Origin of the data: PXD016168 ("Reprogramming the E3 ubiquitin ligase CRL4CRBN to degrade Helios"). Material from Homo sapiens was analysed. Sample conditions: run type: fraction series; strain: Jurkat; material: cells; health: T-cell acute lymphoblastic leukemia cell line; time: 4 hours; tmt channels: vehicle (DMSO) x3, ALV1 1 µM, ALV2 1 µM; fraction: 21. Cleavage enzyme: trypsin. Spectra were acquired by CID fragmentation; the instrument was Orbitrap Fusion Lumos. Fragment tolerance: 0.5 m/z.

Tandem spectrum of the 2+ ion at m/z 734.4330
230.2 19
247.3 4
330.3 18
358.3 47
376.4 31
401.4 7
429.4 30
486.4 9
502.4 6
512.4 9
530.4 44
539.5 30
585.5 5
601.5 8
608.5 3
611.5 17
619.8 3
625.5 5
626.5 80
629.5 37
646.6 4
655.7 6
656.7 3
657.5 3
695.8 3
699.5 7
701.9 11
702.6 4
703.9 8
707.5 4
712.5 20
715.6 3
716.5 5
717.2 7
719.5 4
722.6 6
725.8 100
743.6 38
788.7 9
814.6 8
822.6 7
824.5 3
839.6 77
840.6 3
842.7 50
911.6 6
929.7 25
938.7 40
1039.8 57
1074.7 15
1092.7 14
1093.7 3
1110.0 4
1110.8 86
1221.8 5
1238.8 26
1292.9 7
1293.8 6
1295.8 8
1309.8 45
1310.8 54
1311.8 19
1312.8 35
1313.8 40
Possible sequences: {"[TMT6plex]-QATVNVSYK[TMT6plex]": 0.99}
Modifications: a TMT 6/10/11-plex tag on the N-terminus and a TMT 6/10/11-plex tag on K9
Elemental formula: C60[13C]8H112N14[15N]2O19
Calculated mass: 1466.8499 Da
Precursor mass error: +1.1 ppm
Cleavages seen: 8 of 8
Species: Homo sapiens
Stretches of unproven order: none
Fragment matches: a1 330.3, b1 358.3, y1 376.4, a2 401.4, b2 429.4, a3 502.4, b3-H2O 512.4, b3 530.4, y2 539.5, a4 601.5, y3-H2O 608.5, b4-H2O 611.5, y3 626.5, b4 629.5, y4-H2O 707.5, a5 715.6, parent-H2O²⁺ 725.8, b5 743.6, a6 814.6, y5-NH3 822.6, y5 839.6, y5 iso1 840.6, b6 842.7, b7-H2O 911.6, b7 929.7, y6 938.7, y7 1039.8, b8-H2O 1074.7, b8 1092.7, y8 1110.8